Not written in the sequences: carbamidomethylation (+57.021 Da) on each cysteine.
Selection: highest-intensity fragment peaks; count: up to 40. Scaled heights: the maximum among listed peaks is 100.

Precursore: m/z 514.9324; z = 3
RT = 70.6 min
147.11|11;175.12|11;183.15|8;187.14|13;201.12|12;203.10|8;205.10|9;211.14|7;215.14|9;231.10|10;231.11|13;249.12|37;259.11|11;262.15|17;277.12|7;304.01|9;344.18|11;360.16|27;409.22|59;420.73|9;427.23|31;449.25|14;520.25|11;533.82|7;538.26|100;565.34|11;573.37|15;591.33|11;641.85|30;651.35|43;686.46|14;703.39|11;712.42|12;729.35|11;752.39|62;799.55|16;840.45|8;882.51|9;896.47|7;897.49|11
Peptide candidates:
1. [Acetyl]-SMTDLLHAEDIKK - fairly confident, 90%
Modifications: acetylation on the N-terminus
Elemental formula: C66H111N17O23S
Precursor mass error: -0.4 ppm
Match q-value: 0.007
Taxon: Bos taurus
Precursor neutral mass: 1541.775 Da
Annotated peaks: 641.85 y11^2; 147.11 y1; 703.39 y6; 591.33 y10^2; 420.73 y7^2; 840.45 y7; 533.82 y9^2

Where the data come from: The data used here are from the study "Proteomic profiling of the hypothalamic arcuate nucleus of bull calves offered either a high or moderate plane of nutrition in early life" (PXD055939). The sample was sourced from Bos taurus. Sample conditions: material: hypothalamic arcuate nucleus. The peptides result from digestion with trypsin. MS instrument: Q Exactive HF | fragmentation: HCD.